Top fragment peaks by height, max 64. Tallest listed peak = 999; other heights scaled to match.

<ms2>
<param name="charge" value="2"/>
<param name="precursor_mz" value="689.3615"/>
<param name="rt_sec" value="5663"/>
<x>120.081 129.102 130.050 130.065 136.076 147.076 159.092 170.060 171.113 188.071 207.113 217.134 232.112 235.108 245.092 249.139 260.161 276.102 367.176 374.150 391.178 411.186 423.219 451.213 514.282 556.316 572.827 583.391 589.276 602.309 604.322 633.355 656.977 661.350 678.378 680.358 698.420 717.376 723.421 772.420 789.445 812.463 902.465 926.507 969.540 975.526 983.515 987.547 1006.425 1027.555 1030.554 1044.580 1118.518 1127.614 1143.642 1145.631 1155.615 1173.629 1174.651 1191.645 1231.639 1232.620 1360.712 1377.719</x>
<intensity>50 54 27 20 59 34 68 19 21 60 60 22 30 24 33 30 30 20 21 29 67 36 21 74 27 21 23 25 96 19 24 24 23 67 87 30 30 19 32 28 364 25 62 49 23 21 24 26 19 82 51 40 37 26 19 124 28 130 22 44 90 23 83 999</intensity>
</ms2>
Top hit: RMYPLKPTWW - near certain
Mods: none
Precursor error: +1.5 ppm
Matched peaks: [(1377.719, "p"), (789.445, "b6"), (1173.629, "b9"), (1145.631, "a9"), (589.276, "y4"), (451.213, "b3"), (159.092, "imm(W)"), (391.178, "y2"), (661.350, "b5"), (136.076, "imm(Y)"), (723.421, "PLKPTW internal"), (680.358, "p-H2O²⁺"), (772.420, "b6-NH3"), (1155.615, "b9-H2O"), (987.547, "b8"), (633.355, "a5"), (969.540, "b8-H2O"), (423.219, "a3"), (602.309, "y9-H2O²⁺"), (717.376, "y5")]

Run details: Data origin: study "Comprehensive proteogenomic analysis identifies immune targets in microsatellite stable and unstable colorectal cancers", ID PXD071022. Organism: Homo sapiens. No digest: the peptides were measured without adding a protease. MS used: Orbitrap Ascend.